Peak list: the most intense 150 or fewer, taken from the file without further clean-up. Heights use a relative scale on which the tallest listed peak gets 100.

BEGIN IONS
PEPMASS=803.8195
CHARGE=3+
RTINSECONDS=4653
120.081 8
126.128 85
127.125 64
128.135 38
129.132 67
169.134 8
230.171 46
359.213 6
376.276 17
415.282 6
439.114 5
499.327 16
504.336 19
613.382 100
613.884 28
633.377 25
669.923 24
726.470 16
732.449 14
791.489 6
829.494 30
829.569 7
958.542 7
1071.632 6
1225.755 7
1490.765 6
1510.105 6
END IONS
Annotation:
* 376.28 = y1 +K[TMT6plex]
* 504.34 = y2 +Q
* 633.38 = y3 +E
* 732.45 = y4 +V
* 829.49 = y5 +P
* 958.54 = y6 +E
* 1071.63 = y7 +L
* 359.21 = b1 +[TMT6plex]-E
* 415.28 = b3^2 +IK[TMT6plex]
* 499.33 = b5^2 +PA
* 1225.76 = b7 +LD
* 613.38 = b7^2
* 669.92 = b8^2 +L
* 726.47 = b9^2 +L
* 230.17 = tag ion
* 126.13 = tag reporter
* 127.13 = tag reporter
* 128.14 = tag reporter
* 129.13 = tag reporter
* 613.88 = b7^2+i
Plausible peptides:
  [TMT6plex]-EIK[TMT6plex]PALDLLEPVEQK[TMT6plex] [confident, 99%]
Precursor mass error: -5.5 ppm
Intensity explained: 93%
Cleavages seen: 11 of 14
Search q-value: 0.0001
Neutral mass: 2408.437 Da
Order taken from the database: I2-K3, P4-A5, L6-D7

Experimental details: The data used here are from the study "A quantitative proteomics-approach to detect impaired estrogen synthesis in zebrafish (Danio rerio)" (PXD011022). The material is from Danio rerio. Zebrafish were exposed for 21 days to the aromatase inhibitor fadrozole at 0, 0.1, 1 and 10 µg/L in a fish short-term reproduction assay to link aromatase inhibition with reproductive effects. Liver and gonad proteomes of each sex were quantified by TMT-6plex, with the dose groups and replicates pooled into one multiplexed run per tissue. The sample: material: liver; time: 21 days exposure. The sample was digested using trypsin. The peptides were measured on Q Exactive.